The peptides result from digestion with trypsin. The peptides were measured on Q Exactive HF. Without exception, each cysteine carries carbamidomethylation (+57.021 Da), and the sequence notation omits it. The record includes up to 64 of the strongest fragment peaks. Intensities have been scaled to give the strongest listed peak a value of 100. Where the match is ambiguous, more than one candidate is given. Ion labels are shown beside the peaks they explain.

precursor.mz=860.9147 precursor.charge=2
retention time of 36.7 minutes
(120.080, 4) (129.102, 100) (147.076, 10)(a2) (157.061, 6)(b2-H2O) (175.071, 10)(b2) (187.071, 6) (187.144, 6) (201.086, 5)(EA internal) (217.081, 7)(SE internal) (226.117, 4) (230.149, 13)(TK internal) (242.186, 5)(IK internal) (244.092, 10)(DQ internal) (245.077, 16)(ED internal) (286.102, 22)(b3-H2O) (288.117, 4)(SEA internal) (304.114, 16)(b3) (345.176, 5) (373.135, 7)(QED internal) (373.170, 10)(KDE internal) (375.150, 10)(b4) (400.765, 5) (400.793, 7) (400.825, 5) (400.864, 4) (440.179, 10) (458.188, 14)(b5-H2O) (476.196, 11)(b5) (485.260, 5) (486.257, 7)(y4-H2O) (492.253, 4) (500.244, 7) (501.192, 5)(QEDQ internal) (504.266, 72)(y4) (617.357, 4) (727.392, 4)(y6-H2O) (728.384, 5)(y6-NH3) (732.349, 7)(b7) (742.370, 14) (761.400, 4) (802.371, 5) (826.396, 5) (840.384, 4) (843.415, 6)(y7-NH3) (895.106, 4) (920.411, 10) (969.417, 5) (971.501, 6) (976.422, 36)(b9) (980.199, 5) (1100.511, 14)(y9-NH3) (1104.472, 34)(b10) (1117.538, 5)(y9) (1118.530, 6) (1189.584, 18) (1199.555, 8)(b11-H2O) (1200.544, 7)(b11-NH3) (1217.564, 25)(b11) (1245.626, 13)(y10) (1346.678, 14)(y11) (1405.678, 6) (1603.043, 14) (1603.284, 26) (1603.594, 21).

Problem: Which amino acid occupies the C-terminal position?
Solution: Leucine or isoleucine (L/I)

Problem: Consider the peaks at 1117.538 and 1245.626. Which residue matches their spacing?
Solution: The spacing comes out at 128.088. That corresponds to lysine (K), residue mass 128.095.

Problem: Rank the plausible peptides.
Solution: SSEATKQEDQIKDEL
Estimated confidence: firm, 99%

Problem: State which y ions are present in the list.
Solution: y4, y9, y10 and y11.

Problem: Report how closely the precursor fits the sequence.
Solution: The expected m/z is 860.9154, making the error -0.8 ppm.

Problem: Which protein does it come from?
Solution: Protein disulfide-isomerase (G4LYC3), residues 468 to 482 (shared; other genes: 1).

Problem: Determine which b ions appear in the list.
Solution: b2, b3, b4, b5, b7, b9, b10 and b11.